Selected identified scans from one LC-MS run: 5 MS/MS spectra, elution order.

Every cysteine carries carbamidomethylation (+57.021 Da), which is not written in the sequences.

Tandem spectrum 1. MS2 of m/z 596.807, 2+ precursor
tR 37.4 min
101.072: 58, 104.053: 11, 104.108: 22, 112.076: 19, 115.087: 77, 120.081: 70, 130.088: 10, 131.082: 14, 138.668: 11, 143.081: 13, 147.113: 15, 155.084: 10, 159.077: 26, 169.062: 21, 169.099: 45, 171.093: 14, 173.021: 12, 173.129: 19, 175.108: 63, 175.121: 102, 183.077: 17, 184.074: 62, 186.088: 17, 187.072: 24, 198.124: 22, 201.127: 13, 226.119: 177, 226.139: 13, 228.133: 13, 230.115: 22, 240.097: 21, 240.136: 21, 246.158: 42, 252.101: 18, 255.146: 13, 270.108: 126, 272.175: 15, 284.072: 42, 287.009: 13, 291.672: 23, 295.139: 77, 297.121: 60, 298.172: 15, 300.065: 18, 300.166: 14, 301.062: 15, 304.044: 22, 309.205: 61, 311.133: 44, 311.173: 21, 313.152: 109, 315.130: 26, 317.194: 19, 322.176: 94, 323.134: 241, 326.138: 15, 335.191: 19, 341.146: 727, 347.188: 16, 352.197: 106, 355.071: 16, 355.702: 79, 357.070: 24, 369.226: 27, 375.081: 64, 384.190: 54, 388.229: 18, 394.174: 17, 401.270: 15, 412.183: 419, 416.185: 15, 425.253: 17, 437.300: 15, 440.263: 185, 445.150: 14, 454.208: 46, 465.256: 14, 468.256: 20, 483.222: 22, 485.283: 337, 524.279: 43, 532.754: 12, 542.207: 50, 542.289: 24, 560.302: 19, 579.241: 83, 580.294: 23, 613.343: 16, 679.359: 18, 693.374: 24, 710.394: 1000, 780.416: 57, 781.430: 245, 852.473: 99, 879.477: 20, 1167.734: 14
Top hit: [-17.0265]-QASAAAPQPAAAR (99%)
Taxon: Homo sapiens; Stretches of unproven order: Q1-A2
Explained peaks: 101.07 = imm. Q; 115.09 = internal AA-CO; 131.08 = internal AS-CO; 143.08 = internal AA; 155.08 = a2; 159.08 = internal AS; 169.10 = internal AP; 175.12 = y1; 183.08 = b2; 198.12 = internal PQ-CO; 226.12 = internal PQ; 230.12 = internal ASA; 240.14 = internal AAP; 246.16 = y2; 252.10 = b3-H2O; 270.11 = b3; 300.17 = y3-NH3; 311.17 = internal AAAP; 313.15 = a4; 317.19 = y3; 323.13 = b4-H2O; 341.15 = b4; 347.19 = y7-NH3++; 355.70 = y7++; 384.19 = a5; 388.23 = y4; 394.17 = b5-H2O; 412.18 = b5; 468.26 = y5-NH3; 483.22 = b6; 485.28 = y5; 613.34 = y6; 693.37 = y7-NH3; 710.39 = y7; 781.43 = y8; 852.47 = y9

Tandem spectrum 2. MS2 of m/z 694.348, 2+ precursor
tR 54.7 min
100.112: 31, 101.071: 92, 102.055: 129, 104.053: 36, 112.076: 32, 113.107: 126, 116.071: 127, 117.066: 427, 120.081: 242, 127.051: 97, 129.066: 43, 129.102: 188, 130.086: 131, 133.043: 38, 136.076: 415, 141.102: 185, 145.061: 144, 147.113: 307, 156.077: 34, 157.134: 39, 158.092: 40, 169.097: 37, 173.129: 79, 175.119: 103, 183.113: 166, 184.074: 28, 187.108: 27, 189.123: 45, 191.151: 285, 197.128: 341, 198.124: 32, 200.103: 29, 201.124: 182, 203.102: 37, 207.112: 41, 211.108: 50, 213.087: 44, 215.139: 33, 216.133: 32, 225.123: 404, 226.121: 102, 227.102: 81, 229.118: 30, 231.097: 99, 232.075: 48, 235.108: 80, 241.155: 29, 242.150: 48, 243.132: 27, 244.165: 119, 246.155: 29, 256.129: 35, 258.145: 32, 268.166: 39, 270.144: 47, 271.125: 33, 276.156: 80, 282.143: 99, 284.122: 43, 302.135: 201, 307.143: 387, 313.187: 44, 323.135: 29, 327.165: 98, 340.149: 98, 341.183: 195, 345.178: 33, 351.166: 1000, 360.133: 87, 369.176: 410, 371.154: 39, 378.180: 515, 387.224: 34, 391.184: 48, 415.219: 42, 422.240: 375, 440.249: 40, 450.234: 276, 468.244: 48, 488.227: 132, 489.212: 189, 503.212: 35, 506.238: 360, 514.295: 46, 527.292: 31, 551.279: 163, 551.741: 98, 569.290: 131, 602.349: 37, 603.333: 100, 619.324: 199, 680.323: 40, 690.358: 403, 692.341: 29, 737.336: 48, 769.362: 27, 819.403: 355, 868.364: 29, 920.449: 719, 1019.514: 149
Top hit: [-17.0265]-QIGSVTEAIQACK (99%)
Taxon: Homo sapiens; Stretches of unproven order: Q1-I2
Explained peaks: 101.07 = imm. Q; 102.06 = imm. E; 117.07 = internal GS-CO; 127.05 = internal GS-H2O; 129.10 = y1-H2O; 130.09 = y1-NH3; 133.04 = imm. C(cam); 145.06 = internal GS; 147.11 = y1; 169.10 = internal SV-H2O; 173.13 = internal VT-CO; 183.11 = internal VT-H2O; 187.11 = internal SV; 197.13 = a2; 200.10 = internal QA; 201.12 = internal VT; 203.10 = internal TE-CO; 207.11 = b2-H2O; 213.09 = internal TE-H2O; 225.12 = b2; 231.10 = internal TE; 232.08 = internal AC; 242.15 = internal IQ; 258.15 = internal IGS; 282.14 = b3; 284.12 = internal TEA-H2O; 302.14 = internal TEA; 307.14 = y2; 313.19 = internal AIQ; 341.18 = a4; 345.18 = internal GSVT; 351.17 = b4-H2O; 360.13 = internal QAC; 369.18 = b4; 378.18 = y3; 415.22 = internal TEAI; 440.25 = a5; 450.23 = b5-H2O; 468.24 = b5; 488.23 = y4-H2O; 489.21 = y4-NH3; 506.24 = y4; 551.28 = b6-H2O; 569.29 = b6; 619.32 = y5; 680.32 = b7-H2O; 690.36 = y6; 819.40 = y7; 920.45 = y8; 1019.51 = y9

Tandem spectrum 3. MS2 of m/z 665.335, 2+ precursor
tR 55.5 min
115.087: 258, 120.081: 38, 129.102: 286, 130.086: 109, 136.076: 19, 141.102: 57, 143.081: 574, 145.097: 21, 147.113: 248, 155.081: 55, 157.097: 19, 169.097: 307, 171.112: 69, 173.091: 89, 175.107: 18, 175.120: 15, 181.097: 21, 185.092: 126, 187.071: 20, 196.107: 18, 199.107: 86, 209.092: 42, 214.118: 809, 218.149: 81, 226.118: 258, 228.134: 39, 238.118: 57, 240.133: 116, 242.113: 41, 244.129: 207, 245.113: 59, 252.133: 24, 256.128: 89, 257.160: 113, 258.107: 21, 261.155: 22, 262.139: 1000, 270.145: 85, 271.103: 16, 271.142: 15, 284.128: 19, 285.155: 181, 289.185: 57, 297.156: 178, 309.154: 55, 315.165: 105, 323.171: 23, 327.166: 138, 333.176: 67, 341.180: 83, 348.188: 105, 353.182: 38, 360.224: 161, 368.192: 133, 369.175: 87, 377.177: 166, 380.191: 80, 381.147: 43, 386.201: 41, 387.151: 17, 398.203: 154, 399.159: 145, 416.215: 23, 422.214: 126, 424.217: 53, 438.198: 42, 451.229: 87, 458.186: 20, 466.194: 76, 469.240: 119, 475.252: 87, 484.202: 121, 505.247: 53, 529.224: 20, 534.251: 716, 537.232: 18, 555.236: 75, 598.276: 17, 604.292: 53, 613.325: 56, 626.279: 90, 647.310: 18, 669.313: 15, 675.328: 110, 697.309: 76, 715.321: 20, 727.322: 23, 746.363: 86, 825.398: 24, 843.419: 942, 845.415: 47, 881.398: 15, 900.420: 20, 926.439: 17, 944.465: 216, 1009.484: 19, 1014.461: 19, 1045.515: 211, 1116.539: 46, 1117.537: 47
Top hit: AAAATTPAAEDAAAK (99%)
Taxon: Homo sapiens; Stretches of unproven order: none
Explained peaks: 115.09 = a2; 129.10 = y1-H2O; 130.09 = y1-NH3; 141.10 = internal PA-CO; 143.08 = b2; 145.10 = internal AT-CO; 147.11 = y1; 155.08 = internal AT-H2O; 169.10 = internal PA; 171.11 = internal TP-CO; 173.09 = internal AT; 181.10 = internal TP-H2O; 187.07 = internal DA; 196.11 = b3-H2O; 199.11 = internal TP; 214.12 = b3; 218.15 = y2; 226.12 = internal AAT-H2O; 240.13 = internal PAA; 244.13 = internal AAT; 252.13 = internal TPA-H2O; 257.16 = a4; 258.11 = internal DAA; 270.15 = internal TPA; 285.16 = b4; 289.19 = y3; 315.17 = internal AAAT; 341.18 = internal TPAA; 360.22 = y4; 368.19 = b5-H2O; 369.18 = internal PAAE; 386.20 = b5; 387.15 = internal AAED; 422.21 = y9++; 469.24 = b6-H2O; 475.25 = y5; 484.20 = internal PAAED; 555.24 = internal PAAEDA; 604.29 = y6; 675.33 = y7; 746.36 = y8; 843.42 = y9; 944.47 = y10; 1045.52 = y11; 1116.54 = y12; 1117.54 = y12 M+1

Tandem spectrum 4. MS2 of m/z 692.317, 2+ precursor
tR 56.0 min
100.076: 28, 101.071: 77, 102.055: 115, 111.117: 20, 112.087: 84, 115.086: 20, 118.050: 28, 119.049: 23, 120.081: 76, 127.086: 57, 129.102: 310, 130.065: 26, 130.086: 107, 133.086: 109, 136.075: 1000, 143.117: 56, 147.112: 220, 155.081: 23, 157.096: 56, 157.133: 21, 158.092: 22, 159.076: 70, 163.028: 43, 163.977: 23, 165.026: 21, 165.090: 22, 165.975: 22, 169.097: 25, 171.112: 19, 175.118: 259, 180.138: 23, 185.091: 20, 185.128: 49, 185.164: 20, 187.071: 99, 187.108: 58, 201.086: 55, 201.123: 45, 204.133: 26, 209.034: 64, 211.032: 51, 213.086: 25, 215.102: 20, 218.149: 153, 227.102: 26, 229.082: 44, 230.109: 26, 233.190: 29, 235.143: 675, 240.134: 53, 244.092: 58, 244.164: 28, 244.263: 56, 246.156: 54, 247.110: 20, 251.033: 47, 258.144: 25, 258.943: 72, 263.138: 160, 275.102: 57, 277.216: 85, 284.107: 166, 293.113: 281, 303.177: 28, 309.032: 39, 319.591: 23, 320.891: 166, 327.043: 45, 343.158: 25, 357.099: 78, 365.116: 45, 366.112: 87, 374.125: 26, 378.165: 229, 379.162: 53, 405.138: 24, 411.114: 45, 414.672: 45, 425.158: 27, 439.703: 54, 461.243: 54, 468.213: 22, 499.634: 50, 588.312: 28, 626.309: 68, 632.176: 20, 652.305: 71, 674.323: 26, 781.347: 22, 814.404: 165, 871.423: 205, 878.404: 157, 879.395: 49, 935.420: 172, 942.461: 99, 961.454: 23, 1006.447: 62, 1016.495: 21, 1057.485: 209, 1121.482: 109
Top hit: YVDAGPETM[+15.9949]TQR (99%)
Taxon: Homo sapiens; Stretches of unproven order: Y1-V2, T8-T10
Explained peaks: 101.07 = imm. Q; 102.06 = imm. E; 112.09 = imm. R-NH3; 136.08 = imm. Y; 158.09 = y1-NH3; 175.12 = y1; 235.14 = a2; 244.09 = internal DAG; 263.14 = b2; 303.18 = y2; 343.16 = internal VDAG; 378.17 = b3; 439.70 = y7++; 468.21 = y8++; 652.31 = y5; 781.35 = y6; 814.40 = y7-CH4SO; 871.42 = y8-CH4SO; 878.40 = y7; 935.42 = y8; 942.46 = y9-CH4SO; 1006.45 = y9; 1057.49 = y10-CH4SO; 1121.48 = y10

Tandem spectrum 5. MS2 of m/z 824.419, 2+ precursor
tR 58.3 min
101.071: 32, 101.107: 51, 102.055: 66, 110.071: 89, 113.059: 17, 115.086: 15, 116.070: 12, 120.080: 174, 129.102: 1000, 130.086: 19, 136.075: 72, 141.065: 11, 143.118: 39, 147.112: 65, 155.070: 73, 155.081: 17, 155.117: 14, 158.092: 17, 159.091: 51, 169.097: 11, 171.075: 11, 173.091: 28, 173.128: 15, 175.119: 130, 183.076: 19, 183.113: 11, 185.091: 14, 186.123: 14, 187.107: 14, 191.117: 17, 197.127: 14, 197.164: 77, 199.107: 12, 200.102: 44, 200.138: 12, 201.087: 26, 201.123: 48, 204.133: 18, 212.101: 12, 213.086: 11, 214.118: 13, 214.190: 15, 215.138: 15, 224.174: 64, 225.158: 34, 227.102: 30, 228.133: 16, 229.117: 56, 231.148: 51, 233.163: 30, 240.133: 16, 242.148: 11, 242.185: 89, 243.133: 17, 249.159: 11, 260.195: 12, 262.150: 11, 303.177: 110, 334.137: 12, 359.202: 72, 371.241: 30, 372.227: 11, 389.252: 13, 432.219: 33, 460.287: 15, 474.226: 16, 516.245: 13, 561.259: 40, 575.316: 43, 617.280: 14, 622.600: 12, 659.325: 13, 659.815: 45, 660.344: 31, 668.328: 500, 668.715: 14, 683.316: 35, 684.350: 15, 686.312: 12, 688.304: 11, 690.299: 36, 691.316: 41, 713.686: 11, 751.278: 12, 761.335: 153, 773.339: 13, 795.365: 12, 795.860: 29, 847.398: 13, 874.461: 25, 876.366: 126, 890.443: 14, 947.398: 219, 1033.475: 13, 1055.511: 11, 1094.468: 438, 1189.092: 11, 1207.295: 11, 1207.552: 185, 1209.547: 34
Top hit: [+43.0058]-IRKLFADAEEEQR (90%)
Taxon: Homo sapiens; Stretches of unproven order: I1-R2
Explained peaks: 101.07 = imm. Q; 101.11 = imm. K; 102.06 = imm. E; 120.08 = imm. F; 129.10 = a1; 158.09 = y1-NH3; 173.09 = internal AE-CO; 175.12 = y1; 183.08 = internal AE-H2O; 201.09 = internal AE; 214.19 = internal KL-CO; 242.19 = internal KL; 303.18 = y2; 334.14 = internal FAD; 389.25 = internal KLF; 432.22 = y3; 460.29 = internal KLFA; 561.26 = y4; 659.33 = y11-H2O++; 659.82 = y11-NH3++; 668.33 = y11++; 690.30 = y5; 761.34 = y6; 876.37 = y7; 947.40 = y8; 1094.47 = y9; 1207.55 = y10

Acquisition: Sampled organism(s): Homo sapiens. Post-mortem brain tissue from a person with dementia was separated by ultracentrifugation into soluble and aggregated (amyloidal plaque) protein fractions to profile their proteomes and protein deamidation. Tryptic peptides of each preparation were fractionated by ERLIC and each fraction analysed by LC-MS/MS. Experimental condition: run type: fraction series; material: post-mortem brain tissue; clinical group: dementia; fraction: ERLIC fraction 09. The method of fragmentation was HCD.